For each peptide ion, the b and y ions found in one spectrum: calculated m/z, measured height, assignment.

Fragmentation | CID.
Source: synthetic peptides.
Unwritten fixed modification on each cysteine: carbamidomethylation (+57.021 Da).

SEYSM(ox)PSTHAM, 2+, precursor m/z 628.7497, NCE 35
217.082 / 0.09 (b2)
221.095 / 0.03 (y2)
322.147 / 0.02 (y6^2+)
358.154 / 0.09 (y3)
380.145 / 0.12 (b3)
395.665 / 0.05 (y7^2+)
439.181 / 0.04 (y8^2+)
459.202 / 0.10 (y4)
467.177 / 0.07 (b4)
520.712 / 0.79 (y9^2+)
546.234 / 0.47 (y5)
554.224 / 0.49 (b10^2+)
585.234 / 0.09 (y10^2+)
614.213 / 0.42 (b5)
643.287 / 1.00 (y6)
711.265 / 0.02 (b6)
790.322 / 0.13 (y7)
798.297 / 0.03 (b7)
877.354 / 0.31 (y8)
899.345 / 0.05 (b8)
1036.404 / 0.02 (b9)
1040.418 / 0.20 (y9)
1107.441 / 0.04 (b10)

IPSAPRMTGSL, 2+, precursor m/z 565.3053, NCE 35
211.144 / 0.03 (b2)
219.134 / 0.01 (y2)
276.155 / 0.01 (y3)
298.176 / 0.01 (b3)
369.213 / 0.03 (b4)
377.203 / 0.01 (y4)
377.207 / 0.01 (b7^2+)
381.202 / 0.03 (y7^2+)
427.731 / 0.01 (b8^2+)
456.242 / 0.01 (b9^2+)
460.237 / 0.02 (y9^2+)
466.266 / 0.01 (b5)
499.758 / 0.17 (b10^2+)
508.244 / 0.04 (y5)
508.763 / 1.00 (y10^2+)
622.367 / 0.01 (b6)
664.345 / 0.01 (y6)
753.408 / 0.01 (b7)
761.397 / 0.16 (y7)
832.435 / 0.04 (y8)
854.455 / 0.01 (b8)
911.477 / 0.01 (b9)
919.467 / 0.16 (y9)
998.509 / 0.02 (b10)
1016.519 / 0.04 (y10)

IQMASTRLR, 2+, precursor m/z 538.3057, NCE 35
175.119 / 0.61 (y1)
242.150 / 0.88 (b2)
273.180 / 0.03 (y4^2+)
288.203 / 0.20 (y2)
316.696 / 0.06 (y5^2+)
352.214 / 0.35 (y6^2+)
373.190 / 0.30 (b3)
394.708 / 0.05 (b7^2+)
417.734 / 0.53 (y7^2+)
444.228 / 0.20 (b4)
444.304 / 0.20 (y3)
481.764 / 1.00 (y8^2+)
531.260 / 0.15 (b5)
545.352 / 0.09 (y4)
632.307 / 0.30 (b6)
632.384 / 0.30 (y5)
703.421 / 0.34 (y6)
788.408 / 0.42 (b7)
834.461 / 0.71 (y7)
901.492 / 0.75 (b8)
962.520 / 0.06 (y8)

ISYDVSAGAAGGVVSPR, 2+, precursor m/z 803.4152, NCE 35
272.172 / 0.20 (y2)
359.204 / 0.73 (y3)
364.187 / 0.01 (b3)
407.233 / 0.01 (y9^2+)
458.272 / 0.32 (y4)
471.262 / 0.01 (y11^2+)
479.214 / 0.05 (b4)
557.341 / 0.12 (y5)
564.312 / 0.01 (y13^2+)
578.282 / 0.14 (b5)
614.362 / 0.36 (y6)
665.314 / 0.04 (b6)
671.383 / 1.00 (y7)
703.357 / 0.10 (y15^2+)
736.351 / 0.15 (b7)
742.421 / 0.72 (y8)
746.873 / 0.18 (y16^2+)
793.373 / 0.09 (b8)
813.458 / 0.26 (y9)
864.410 / 0.24 (b9)
870.479 / 0.92 (y10)
935.447 / 0.36 (b10)
941.516 / 0.35 (y11)
992.468 / 0.17 (b11)
1028.548 / 0.77 (y12)
1049.490 / 0.07 (b12)
1127.617 / 0.10 (y13)
1148.558 / 0.22 (b13)
1242.644 / 0.05 (y14)
1247.627 / 0.75 (b14)
1334.659 / 0.26 (b15)
1405.707 / 0.01 (y15)
1431.711 / 0.02 (b16)

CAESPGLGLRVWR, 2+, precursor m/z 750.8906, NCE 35
232.075 / 0.03 (b2)
361.118 / 0.12 (b3)
361.198 / 0.12 (y2)
393.740 / 0.01 (y6^2+)
448.150 / 0.03 (b4)
450.282 / 0.02 (y7^2+)
460.267 / 0.06 (y3)
527.319 / 0.15 (y9^2+)
545.202 / 0.01 (b5)
570.795 / 1.00 (b11^2+)
570.835 / 1.00 (y10^2+)
602.224 / 0.03 (b6)
616.368 / 0.05 (y4)
635.357 / 0.07 (y11^2+)
663.835 / 0.04 (b12^2+)
670.875 / 0.06 (y12^2+)
715.308 / 0.12 (b7)
729.452 / 0.36 (y5)
772.329 / 0.03 (b8)
786.473 / 0.03 (y6)
885.413 / 0.03 (b9)
899.557 / 0.01 (y7)
956.579 / 0.04 (y8)
1041.515 / 0.05 (b10)
1053.632 / 0.05 (y9)
1140.583 / 0.05 (b11)
1140.664 / 0.05 (y10)
1269.706 / 0.01 (y11)
1326.662 / 0.17 (b12)
1340.743 / 0.01 (y12)

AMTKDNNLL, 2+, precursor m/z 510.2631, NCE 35
203.085 / 0.09 (b2)
245.186 / 0.05 (y2)
274.131 / 0.01 (b5^2+)
304.133 / 0.03 (b3)
331.152 / 0.01 (b6^2+)
359.229 / 0.01 (y3)
388.174 / 0.09 (b7^2+)
432.228 / 0.02 (b4)
444.716 / 1.00 (b8^2+)
473.272 / 0.01 (y4)
474.745 / 0.03 (y8^2+)
547.254 / 0.02 (b5)
588.299 / 0.01 (y5)
661.297 / 0.02 (b6)
716.394 / 0.05 (y6)
775.340 / 0.29 (b7)
817.441 / 0.34 (y7)
888.424 / 0.23 (b8)
948.482 / 0.01 (y8)

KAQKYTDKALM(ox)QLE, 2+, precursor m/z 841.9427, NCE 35
261.145 / 0.01 (y2)
328.198 / 0.03 (b3)
389.203 / 0.07 (y3)
418.219 / 0.01 (b7^2+)
456.293 / 0.07 (b4)
482.244 / 0.01 (y8^2+)
482.267 / 0.01 (b8^2+)
536.238 / 0.04 (y4)
574.327 / 0.03 (b10^2+)
614.300 / 0.02 (y10^2+)
619.356 / 0.06 (b5)
647.845 / 0.06 (b11^2+)
649.323 / 0.03 (y5)
678.347 / 0.01 (y11^2+)
711.874 / 0.24 (b12^2+)
720.360 / 0.08 (y6)
720.404 / 0.08 (b6)
742.377 / 0.03 (y12^2+)
768.416 / 1.00 (b13^2+)
777.895 / 0.16 (y13^2+)
835.431 / 0.09 (b7)
848.455 / 0.09 (y7)

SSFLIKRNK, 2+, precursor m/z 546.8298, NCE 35
175.071 / 0.02 (b2)
261.156 / 0.15 (y2)
322.140 / 0.46 (b3)
329.722 / 0.03 (y5^2+)
338.705 / 0.03 (b6^2+)
386.264 / 0.13 (y6^2+)
416.756 / 0.06 (b7^2+)
417.257 / 1.00 (y3)
435.224 / 0.52 (b4)
459.798 / 0.55 (y7^2+)
473.777 / 0.66 (b8^2+)
503.314 / 0.23 (y8^2+)
658.436 / 0.73 (y5)
676.403 / 0.02 (b6)
771.520 / 0.27 (y6)
832.504 / 0.20 (b7)
918.588 / 0.06 (y7)
946.547 / 0.21 (b8)

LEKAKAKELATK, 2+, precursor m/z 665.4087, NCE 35
243.134 / 0.02 (b2)
248.160 / 0.04 (y2)
319.198 / 0.06 (y3)
371.229 / 0.06 (b3)
385.250 / 0.01 (b7^2+)
432.282 / 0.14 (y4)
442.266 / 0.24 (b4)
449.771 / 0.01 (b8^2+)
480.298 / 0.03 (y9^2+)
541.832 / 0.10 (b10^2+)
544.345 / 1.00 (y10^2+)
561.324 / 0.11 (y5)
570.361 / 0.16 (b5)
592.356 / 0.27 (b11^2+)
608.867 / 0.13 (y11^2+)
641.398 / 0.06 (b6)
689.419 / 0.16 (y6)
760.456 / 0.38 (y7)
769.493 / 0.07 (b7)
888.551 / 0.27 (y8)
898.536 / 0.12 (b8)
959.588 / 0.41 (y9)
1011.620 / 0.10 (b9)
1082.657 / 0.15 (b10)
1087.683 / 0.06 (y10)
1183.704 / 0.10 (b11)
1216.726 / 0.01 (y11)